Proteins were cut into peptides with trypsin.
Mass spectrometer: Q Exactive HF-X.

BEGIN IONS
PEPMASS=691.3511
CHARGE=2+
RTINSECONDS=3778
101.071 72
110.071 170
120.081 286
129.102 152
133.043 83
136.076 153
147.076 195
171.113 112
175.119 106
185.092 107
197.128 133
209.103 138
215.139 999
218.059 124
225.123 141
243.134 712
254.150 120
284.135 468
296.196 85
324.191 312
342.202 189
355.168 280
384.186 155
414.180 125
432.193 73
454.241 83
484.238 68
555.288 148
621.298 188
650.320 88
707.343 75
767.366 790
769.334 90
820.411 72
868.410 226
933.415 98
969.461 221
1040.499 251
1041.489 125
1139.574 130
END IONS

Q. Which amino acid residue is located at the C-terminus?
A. Glutamine [Q].

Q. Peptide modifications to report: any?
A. Modifications to report: none.

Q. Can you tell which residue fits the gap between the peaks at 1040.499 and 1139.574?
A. The spacing of 99.075 matches valine (V), whose residue mass is 99.068.

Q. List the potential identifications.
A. EIVATTPDTVAHQ, 99%

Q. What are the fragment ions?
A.
101.071 imm. Q
110.071 imm. H
147.076 y(1)
171.113 int. VA
209.103 int. AH
215.139 a(2)
225.123 b(2)-H2O
243.134 b(2)
284.135 y(2)
324.191 b(3)-H2O
342.202 b(3)
355.168 y(3)
384.186 y(7)^2+
454.241 y(4)
484.238 int. PDTVA
555.288 y(5)
621.298 int. PDTVAH
767.366 y(7)
868.410 y(8)
969.461 y(9)
1040.499 y(10)
1139.574 y(11)

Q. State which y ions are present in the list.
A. y1, y2, y3, y4, y5, y7, y8, y9, y10 and y11.

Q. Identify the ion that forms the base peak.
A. m/z 215.139 is a(2): the first 2 residues (EI), charge 1+, minus CO.

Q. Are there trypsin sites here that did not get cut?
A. Zero.

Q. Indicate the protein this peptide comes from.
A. Jacalin-type lectin domain-containing protein (DPMN_031971, A0A9D4RJL3, Dreissena polymorpha), residues 207 to 219 (not unique: other genes encoding it, 3).